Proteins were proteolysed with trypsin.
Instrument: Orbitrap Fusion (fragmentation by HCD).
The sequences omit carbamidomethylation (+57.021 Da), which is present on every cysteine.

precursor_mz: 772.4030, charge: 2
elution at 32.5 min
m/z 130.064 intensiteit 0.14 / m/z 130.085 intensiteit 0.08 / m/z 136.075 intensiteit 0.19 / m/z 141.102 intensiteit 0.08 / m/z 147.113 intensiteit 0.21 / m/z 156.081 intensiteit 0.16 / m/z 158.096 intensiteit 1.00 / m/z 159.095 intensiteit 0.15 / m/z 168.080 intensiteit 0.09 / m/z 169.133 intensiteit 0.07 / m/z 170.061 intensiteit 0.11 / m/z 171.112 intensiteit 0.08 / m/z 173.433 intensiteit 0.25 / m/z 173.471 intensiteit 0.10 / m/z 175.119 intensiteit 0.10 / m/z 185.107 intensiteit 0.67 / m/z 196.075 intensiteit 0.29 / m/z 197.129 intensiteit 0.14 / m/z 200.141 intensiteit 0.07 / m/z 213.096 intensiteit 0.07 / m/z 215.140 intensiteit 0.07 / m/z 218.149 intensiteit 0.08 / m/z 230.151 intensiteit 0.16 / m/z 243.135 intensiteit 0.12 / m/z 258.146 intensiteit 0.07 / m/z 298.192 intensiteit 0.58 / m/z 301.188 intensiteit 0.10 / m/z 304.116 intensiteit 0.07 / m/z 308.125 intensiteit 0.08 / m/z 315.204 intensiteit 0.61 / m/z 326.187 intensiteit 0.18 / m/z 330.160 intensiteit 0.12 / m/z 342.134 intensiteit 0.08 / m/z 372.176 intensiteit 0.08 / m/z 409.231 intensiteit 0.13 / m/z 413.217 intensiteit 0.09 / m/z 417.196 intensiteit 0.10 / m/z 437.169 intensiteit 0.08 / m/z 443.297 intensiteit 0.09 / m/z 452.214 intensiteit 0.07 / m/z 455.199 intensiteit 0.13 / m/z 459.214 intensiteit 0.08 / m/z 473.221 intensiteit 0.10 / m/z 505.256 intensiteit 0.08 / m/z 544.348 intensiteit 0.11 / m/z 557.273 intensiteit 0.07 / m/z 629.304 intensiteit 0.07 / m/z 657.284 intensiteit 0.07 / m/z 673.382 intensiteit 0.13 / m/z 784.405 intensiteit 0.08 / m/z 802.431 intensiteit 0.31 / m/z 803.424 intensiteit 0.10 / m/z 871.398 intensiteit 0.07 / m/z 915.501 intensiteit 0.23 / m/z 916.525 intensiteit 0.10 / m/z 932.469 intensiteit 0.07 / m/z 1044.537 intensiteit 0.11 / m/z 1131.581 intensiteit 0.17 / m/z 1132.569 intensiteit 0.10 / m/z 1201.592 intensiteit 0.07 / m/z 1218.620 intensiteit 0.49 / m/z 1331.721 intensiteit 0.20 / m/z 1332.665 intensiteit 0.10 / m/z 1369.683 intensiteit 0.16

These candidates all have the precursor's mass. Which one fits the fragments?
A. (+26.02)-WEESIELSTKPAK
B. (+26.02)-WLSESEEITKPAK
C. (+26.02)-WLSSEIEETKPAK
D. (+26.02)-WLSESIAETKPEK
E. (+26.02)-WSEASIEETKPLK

C, that is, (+26.02)-WLSSEIEETKPAK. Matching b and y ions: 6 for A, 12 for B, 15 for C, 9 for D and 2 for E.

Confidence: fairly confident
Matched peaks: y1 147.113, y2 218.149, y3 315.204, y4 443.297, y5 544.348, y6 673.382, y7 802.431, y8 915.501, y9 1044.537, y10 1131.581, y11 1218.620, y12 1331.721, b2 326.187, b3 413.217, b5 629.304, y1-NH3 130.085, y2-H2O 200.141, y7-H2O 784.405, y11-NH3 1201.592, a1 185.107, a2 298.192, EI-CO internal 215.140, TK internal 230.151, EI internal 243.135, SSE internal 304.116, EIE internal 372.176, LSSE internal 417.196, IEET internal 473.221